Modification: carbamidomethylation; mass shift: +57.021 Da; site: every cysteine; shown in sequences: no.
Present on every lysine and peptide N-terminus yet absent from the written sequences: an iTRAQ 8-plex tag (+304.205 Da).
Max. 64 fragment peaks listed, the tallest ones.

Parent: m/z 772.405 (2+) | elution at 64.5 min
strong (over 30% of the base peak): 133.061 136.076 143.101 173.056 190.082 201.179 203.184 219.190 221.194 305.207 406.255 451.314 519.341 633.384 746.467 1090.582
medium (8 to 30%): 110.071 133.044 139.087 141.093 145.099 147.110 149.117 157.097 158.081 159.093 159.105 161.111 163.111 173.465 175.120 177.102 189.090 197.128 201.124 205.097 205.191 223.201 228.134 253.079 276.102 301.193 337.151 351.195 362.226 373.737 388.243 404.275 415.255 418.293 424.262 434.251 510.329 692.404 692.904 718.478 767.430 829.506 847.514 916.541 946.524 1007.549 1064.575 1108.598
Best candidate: TLNLTCTVFGN
Confidence in the match: 0.99
Mods: only the fixed ones
Theoretical neutral mass: 1542.8019 Da
Share of listed intensity explained: 34%
Cleavages seen: 10 of 10
Precursor neutral mass: 1542.795 Da
Cleavage: one end was not made by the enzyme
Assignments: 133.061 = y1, 190.082 = y2, 337.151 = y3, 406.255 = b1, 519.341 = b2, 633.384 = b3, 746.467 = b4, 847.514 = b5, 1007.549 = b6, 1108.598 = b7, 173.056 = y2-NH3, 829.506 = b5-H2O, 1090.582 = b7-H2O, 718.478 = a4, 133.044 = imm(C(cam))

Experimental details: The biological material was derived from Sus scrofa domesticus. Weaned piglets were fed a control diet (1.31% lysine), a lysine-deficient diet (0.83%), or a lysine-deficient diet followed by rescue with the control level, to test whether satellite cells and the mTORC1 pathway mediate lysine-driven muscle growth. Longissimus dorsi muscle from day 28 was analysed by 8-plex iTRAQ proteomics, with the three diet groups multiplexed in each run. Recorded for this sample: run type: fraction series; strain: Duroc x Landrace x Large White crossbred; material: longissimus dorsi skeletal muscle; multiplexed diets: control (1.31% lysine), lysine deficiency (0.83% lysine), lysine rescue, pooled reference; fraction: 10. Proteolysis: trypsin. Data were collected with HCD fragmentation on Orbitrap Fusion.